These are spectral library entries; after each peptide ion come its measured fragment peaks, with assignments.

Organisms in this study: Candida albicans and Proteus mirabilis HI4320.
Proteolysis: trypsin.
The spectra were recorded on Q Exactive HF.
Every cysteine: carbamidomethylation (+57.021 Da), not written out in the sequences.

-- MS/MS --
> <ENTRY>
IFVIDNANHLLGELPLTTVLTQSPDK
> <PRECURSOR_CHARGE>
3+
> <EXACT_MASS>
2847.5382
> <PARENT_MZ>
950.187
ProductMz  norm. int. assignment
================================
120.081    78         Imm-F
129.102    38         y1-H2O
130.087    18         y1-NH3
136.075    23
147.112    25         y1
159.091    18
175.120    16
183.113    15
183.149    58
185.092    19
199.180    67
201.123    26
211.144    43
215.138    13
227.175    72
228.134    14
229.117    14
233.165    80         a2
235.106    13
261.159    100        b2
267.115    11
270.144    11
294.182    22         int(PLT-H2O)
295.140    13
300.155    13         int(LGE)
302.803    25
312.191    26         int(PLT)
315.113    25
359.192    45         y3
360.227    29         b3
386.149    41
395.228    17
446.223    29         y4
457.220    14
485.216    21
498.262    12
557.261    12         y5-NH3
602.317    11
605.543    11
675.326    38         y6
750.379    15
758.395    11
764.368    21
788.403    45         y7
831.461    12
877.452    22
887.483    12         y8
974.494    12
988.522    15         y9
1033.524   21
1078.504   11
1089.587   23         y10
1090.576   21
1110.571   12
1148.539   11
1176.578   15
1250.667   12         b11
1299.716   24         y12
1300.700   23
1436.736   21         b13
1437.765   14
1550.834   12
1719.779   11
1720.812   13
Estimated probability: 99%

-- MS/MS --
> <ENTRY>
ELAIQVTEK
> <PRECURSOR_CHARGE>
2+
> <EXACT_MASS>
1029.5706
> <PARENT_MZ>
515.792
ProductMz  norm. int. assignment
================================
120.081    18
128.107    8
129.066    12
129.102    44         y1-H2O
130.065    17
130.087    22         y1-NH3
132.081    16
136.076    87
141.066    8
147.113    38         y1
155.081    7
157.134    42
158.092    10
159.092    43
163.086    7
170.061    10
170.117    8
173.129    72
175.119    49
182.129    7
183.112    14
185.128    17
187.087    17
187.144    25
191.082    86
197.129    46
200.139    11
201.123    17
210.124    7
215.139    100        a2
225.123    15         b2-H2O
228.135    14
237.123    9
240.134    8
242.150    18
243.133    21         b2
258.146    22         y2-H2O
276.156    17         y2
296.159    8          b3-H2O
311.172    10         int(QVT-H2O)
312.158    11
313.188    25         int(AIQ)
322.155    45
329.182    9          int(QVT)
350.151    14
377.204    50         y3
381.249    7
443.222    7
451.229    25
460.252    12
476.272    27         y4
500.248    12
566.257    12
586.321    18         y5-H2O
587.306    35         y5-NH3
604.331    29         y5
663.313    10
670.351    14
680.337    91
717.420    16         y6
729.321    10
788.453    22         y7
830.367    29
866.409    10
Estimated probability: 99%

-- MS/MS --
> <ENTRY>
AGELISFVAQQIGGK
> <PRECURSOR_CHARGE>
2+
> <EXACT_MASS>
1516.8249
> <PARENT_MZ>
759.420
ProductMz  norm. int. assignment
================================
120.081    20         Imm-F
129.066    32         b2
129.102    12         y1-H2O
130.050    6
130.086    6          y1-NH3
136.076    7
147.113    11         y1
158.091    5
159.076    5          int(GE-CO)
175.119    8
185.128    6
187.071    17         int(GE)
197.128    16
199.180    17         int(LI-CO)
200.102    11         int(AQ)
204.135    7          y2
205.098    5
207.111    6          int(SF-CO)
215.139    13         int(EL-CO)
227.174    10         int(LI)
230.112    8          a3
235.107    10         int(SF)
242.150    6          int(QI)
243.133    24         int(EL)
257.125    12         int(QQ)
258.108    100        b3
261.155    30         y3
299.171    5          int(VAQ)
300.156    20         int(GEL)
302.817    20
325.186    12
326.170    17
327.167    5
328.160    16         int(AQQ)
334.175    13         int(SFV)
343.197    20         a4
353.181    8          b4-H2O
355.204    5
371.192    29         b4
374.241    22         y4
405.214    9          int(SFVA)
410.205    6
427.229    7          int(VAQQ)
439.256    8
456.280    6          a5
474.197    7
484.282    7          b5
485.273    15         y5-NH3
502.299    14         y5
514.973    4
533.280    4
574.299    5
612.344    6
613.329    8          y6-NH3
630.356    8          y6
661.328    7
701.392    27         y7
800.457    14         y8
920.533    7
921.523    6
947.526    8          y9
1034.560   26         y10
1135.664   5
1147.654   6          y11
Estimated probability: 99%

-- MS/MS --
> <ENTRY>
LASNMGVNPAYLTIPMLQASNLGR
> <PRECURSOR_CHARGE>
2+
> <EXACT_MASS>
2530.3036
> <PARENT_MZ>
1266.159
ProductMz  norm. int. assignment
================================
169.097    5          int(PA)
175.120    8          y1
185.129    6          b2
202.083    6          int(SN)
212.103    6          int(NP)
216.097    4
223.144    4
227.176    4
232.141    6          y2
246.090    6          int(NM)
270.143    4
271.140    5          int(GVN)
273.120    5          int(ASN)
283.141    7          int(NPA)
303.113    7          int(NMG)
332.160    9          int(PAY)
345.224    4          y3
368.193    5          b4-H2O
373.119    5
386.151    4
386.201    5          b4
402.182    5          int(NMGV)
424.224    4
441.247    9
445.241    5          int(PAYL)
446.204    6          int(NPAY)
459.263    5          y4
470.243    5          int(PMLQ)
514.266    4
517.241    4          b5
528.280    7          y5-H2O
541.283    4          int(PMLQA)
543.223    5
546.298    11         y5
557.240    6          b6-NH3
559.290    4
617.335    7          y6
628.313    6          int(PMLQAS)
638.296    4
642.328    5
645.338    5
656.311    10         b7-NH3
657.301    5
709.399    5
745.396    9          y7
752.335    4
753.327    4
770.353    8          b8-NH3
858.480    5          y8
1069.535   7          y10-NH3
1086.573   100        y10
1199.646   11         y11
1300.707   22         y12
1301.693   15
1413.787   21         y13
1576.851   14         y14
1578.867   4
1647.882   4          y15
1744.945   39         y16
1859.003   13         y17
1859.994   17         y17 isotope
1860.963   9
2015.050   4          y19
2017.029   4
Estimated probability: 99%